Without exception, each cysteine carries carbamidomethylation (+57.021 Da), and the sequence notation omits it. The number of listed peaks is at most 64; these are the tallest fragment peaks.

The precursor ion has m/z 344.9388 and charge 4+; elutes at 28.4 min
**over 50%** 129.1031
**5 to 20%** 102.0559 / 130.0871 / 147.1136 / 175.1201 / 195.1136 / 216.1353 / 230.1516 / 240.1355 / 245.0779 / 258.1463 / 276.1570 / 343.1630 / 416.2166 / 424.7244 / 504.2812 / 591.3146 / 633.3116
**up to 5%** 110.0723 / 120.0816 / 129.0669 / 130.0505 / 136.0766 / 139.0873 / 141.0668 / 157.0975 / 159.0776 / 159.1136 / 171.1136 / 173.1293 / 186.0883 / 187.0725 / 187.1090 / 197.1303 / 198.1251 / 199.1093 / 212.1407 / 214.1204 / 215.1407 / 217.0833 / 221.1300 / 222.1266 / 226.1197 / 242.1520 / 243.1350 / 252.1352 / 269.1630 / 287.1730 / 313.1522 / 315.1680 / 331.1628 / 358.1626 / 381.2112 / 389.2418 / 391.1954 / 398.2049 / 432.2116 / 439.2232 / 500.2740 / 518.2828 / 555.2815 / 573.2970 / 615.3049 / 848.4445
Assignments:
129.1031	y1-18
258.1463	y2-18
147.1136	y1
130.0871	y1-17
633.3116	y5
102.0559	imm(E)
276.1570	y2
416.2166	b4
424.7244	y7^2
230.1516	b2
389.2418	y3
287.1730	b3
500.2740	y4-18
212.1407	b2-18
331.1628	int. SKD
518.2828	y4
381.2112	y6^2
269.1630	b3-18
358.1626	int. DEL
848.4445	y7
398.2049	b4-18
313.1522	int. SKD-18
315.1680	int. KGE
615.3049	y5-18
First choice: TKGELSKDELEK
Est. probability: 99%
Chemical formula: C58H101N15O23
Monoisotopic mass: 1375.7195 Da
Precursor error: +4.8 ppm
Explained intensity: 64%
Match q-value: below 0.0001
Protein match: ATP synthase subunit alpha (ATP1, A0A1D8PDC4)
Taxon: Candida albicans
Order taken from the database: T1-K2

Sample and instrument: The sample is from Candida albicans. Experimental condition: material: isolated mitochondria; extract: FASP trypsin digest. Proteolytic enzyme: trypsin. Instrument: LTQ Orbitrap Elite; fragmentation: HCD.